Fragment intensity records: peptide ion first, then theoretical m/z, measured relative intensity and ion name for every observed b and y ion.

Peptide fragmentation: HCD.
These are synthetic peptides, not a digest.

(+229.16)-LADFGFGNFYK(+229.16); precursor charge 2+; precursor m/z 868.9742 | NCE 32
1394.694; 0.300 <y(10)>
1361.673; 0.110 <b(10)>
1323.657; 0.170 <y(9)>
1208.630; 0.600 <y(8)>
1198.609; 0.120 <b(9)>
1061.562; 0.290 <y(7)>
1051.541; 0.150 <b(8)>
1004.540; 0.110 <y(6)>
937.498; 0.070 <b(7)>
880.477; 0.150 <b(6)>
857.472; 0.250 <y(5)>
800.450; 0.090 <y(4)>
733.408; 0.150 <b(5)>
686.407; 0.130 <y(3)>
676.387; 0.180 <b(4)>
539.339; 0.220 <y(2)>
529.318; 1.000 <b(3)>
414.291; 0.220 <b(2)>
376.276; 0.350 <y(1)>
343.254; 0.390 <b(1)>

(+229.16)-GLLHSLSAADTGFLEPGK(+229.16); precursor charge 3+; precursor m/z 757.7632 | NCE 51
919.545; 0.010 <y(6)>
850.535; 0.020 <b(6)>
737.451; 0.070 <b(5)>
659.393; 0.040 <y(4)>
650.419; 0.140 <b(4)>
597.838; 0.020 <b(10)++>
530.350; 0.360 <y(3)>
513.360; 1.000 <b(3)>
504.806; 0.020 <b(8)++>
469.287; 0.060 <b(7)++>
460.276; 0.230 <y(6)++>
433.297; 0.220 <y(2)>
425.771; 0.040 <b(6)++>
400.276; 0.580 <b(2)>
376.276; 0.150 <y(1)>
369.229; 0.390 <b(5)++>
325.713; 0.430 <b(4)++>
287.192; 0.180 <b(1)>
265.679; 0.030 <y(3)++>

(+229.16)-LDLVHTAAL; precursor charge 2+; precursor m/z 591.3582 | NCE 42
807.493; 0.020 <b(5)>
670.434; 1.000 <b(4)>
571.365; 0.920 <b(3)>
525.811; 0.020 <b(8)++>
490.292; 0.030 <b(7)++>
458.281; 0.930 <b(2)>
454.774; 0.210 <b(6)++>
404.250; 0.390 <b(5)++>
343.254; 0.080 <b(1)>
203.139; 0.110 <y(2)>
132.102; 0.060 <y(1)>

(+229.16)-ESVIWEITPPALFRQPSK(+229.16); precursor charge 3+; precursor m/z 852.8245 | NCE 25
1187.651; 0.333 <b(8)>
1006.580; 0.333 <y(15)++>
973.519; 0.333 <b(6)>
950.038; 0.667 <y(14)++>
792.477; 0.333 <y(12)++>
735.935; 0.333 <y(11)++>
685.411; 1.000 <y(10)++>
658.397; 0.333 <b(4)>

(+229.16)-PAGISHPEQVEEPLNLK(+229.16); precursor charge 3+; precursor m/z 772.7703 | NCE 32
1503.764; 0.017 <b(12)>
1298.752; 0.033 <y(9)>
1170.693; 0.100 <y(8)>
1146.610; 0.017 <b(9)>
1071.625; 0.217 <y(7)>
1018.552; 0.033 <b(8)>
971.018; 0.017 <b(16)++>
942.582; 0.183 <y(6)>
914.476; 0.033 <b(15)++>
857.454; 0.017 <b(14)++>
831.457; 0.017 <y(12)++>
813.540; 1.000 <y(5)>
800.912; 0.050 <b(13)++>
792.457; 0.633 <b(6)>
762.927; 0.150 <y(11)++>
752.386; 0.667 <b(12)++>
716.487; 0.083 <y(4)>
687.864; 0.450 <b(11)++>
655.398; 0.317 <b(5)>
623.343; 0.467 <b(10)++>
603.403; 0.267 <y(3)>
573.809; 0.783 <b(9)++>
568.366; 0.117 <b(4)>
509.780; 0.417 <b(8)++>
489.360; 0.167 <y(2)>
455.282; 0.033 <b(3)>
445.258; 0.033 <b(7)++>
407.273; 0.117 <y(5)++>
398.260; 0.017 <b(2)>
396.732; 0.167 <b(6)++>
376.276; 0.267 <y(1)>